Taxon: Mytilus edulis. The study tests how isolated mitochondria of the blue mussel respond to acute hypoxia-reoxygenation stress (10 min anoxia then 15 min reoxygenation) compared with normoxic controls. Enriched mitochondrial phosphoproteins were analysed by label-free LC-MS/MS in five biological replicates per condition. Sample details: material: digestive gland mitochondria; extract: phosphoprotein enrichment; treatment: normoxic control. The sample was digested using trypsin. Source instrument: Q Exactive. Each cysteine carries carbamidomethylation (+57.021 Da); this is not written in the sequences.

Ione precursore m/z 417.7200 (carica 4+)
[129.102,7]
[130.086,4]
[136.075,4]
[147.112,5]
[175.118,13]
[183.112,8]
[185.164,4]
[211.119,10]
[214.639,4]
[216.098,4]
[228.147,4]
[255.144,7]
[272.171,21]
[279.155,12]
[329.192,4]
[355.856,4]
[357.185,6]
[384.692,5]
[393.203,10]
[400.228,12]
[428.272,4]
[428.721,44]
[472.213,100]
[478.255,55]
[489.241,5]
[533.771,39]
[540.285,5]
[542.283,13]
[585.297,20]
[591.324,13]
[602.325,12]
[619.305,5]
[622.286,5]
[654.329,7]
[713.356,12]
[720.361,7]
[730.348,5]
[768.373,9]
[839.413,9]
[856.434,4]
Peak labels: 175.118 y1+ | 272.171 y2+ | 428.272 y3+ | 214.639 y3++ | 393.203 y6++ | 856.434 y7+ | 428.721 y7++ | 478.255 y8++ | 542.283 y9++ | 228.147 b2+ | 357.185 b3+ | 472.213 b4+ | 585.297 b5+ | 713.356 b6+ | 255.144 y2-NH3+ | 540.285 y4-NH3+ | 654.329 y5-NH3+ | 768.373 y6-NH3+ | 384.692 y6-NH3++ | 839.413 y7-NH3+ | 533.771 y9-NH3++ | 211.119 b2-NH3+ | 329.192 a3+
Plausible peptides:
  AREDIQVANNERPR - 99%
Modified residues: none; Monoisotopic mass: 1666.8499 Da; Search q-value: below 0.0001